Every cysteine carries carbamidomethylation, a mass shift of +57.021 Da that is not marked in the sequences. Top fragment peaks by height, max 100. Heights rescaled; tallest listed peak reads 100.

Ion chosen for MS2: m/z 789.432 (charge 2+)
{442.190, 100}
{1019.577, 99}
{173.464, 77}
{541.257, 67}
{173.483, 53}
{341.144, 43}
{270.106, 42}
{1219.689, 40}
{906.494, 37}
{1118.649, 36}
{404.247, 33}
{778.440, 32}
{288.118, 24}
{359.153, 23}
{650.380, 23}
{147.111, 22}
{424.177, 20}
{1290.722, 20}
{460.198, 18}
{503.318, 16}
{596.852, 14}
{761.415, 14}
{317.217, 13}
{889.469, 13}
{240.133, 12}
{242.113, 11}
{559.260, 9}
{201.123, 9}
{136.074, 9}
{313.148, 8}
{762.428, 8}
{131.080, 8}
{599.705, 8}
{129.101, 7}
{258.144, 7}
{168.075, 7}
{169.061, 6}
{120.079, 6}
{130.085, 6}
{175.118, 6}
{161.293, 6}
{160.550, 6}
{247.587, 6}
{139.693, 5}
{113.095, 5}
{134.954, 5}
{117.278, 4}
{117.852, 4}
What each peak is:
ion	m/z
y1 +K	147.11
y3 +GL	317.22
y4 +S	404.25
y5 +V	503.32
y6 +F	650.38
y7 +Q	778.44
y8 +Q	906.49
y9 +L	1019.58
y10 +V	1118.65
y11 +T	1219.69
y12 +A	1290.72
b3 +(ac)-SGT	288.12
b4 +A	359.15
b5 +T	460.20
b6 +V	559.26
y1-H2O	129.10
y1-NH3	130.09
y7-NH3	761.42
y8-NH3	889.47
b2-H2O	169.06
b3-H2O	270.11
b4-H2O	341.14
b5-H2O	442.19
b6-H2O	541.26
internal-TV	201.12
internal-SGL-H2O	240.13
internal-SGL	258.14
imm. F	120.08
Leading candidate: (ac)-SGTATVLQQFVSGLK - confident
PTMs: acetylation on the N-terminus
Formula: C70H116N18O23
Intensity explained: 74%
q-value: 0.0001

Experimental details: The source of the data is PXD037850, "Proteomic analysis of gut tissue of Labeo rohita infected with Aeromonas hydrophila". The sample was prepared from Labeo rohita. The protease here was trypsin. How were the spectra acquired? On Orbitrap Fusion, using HCD.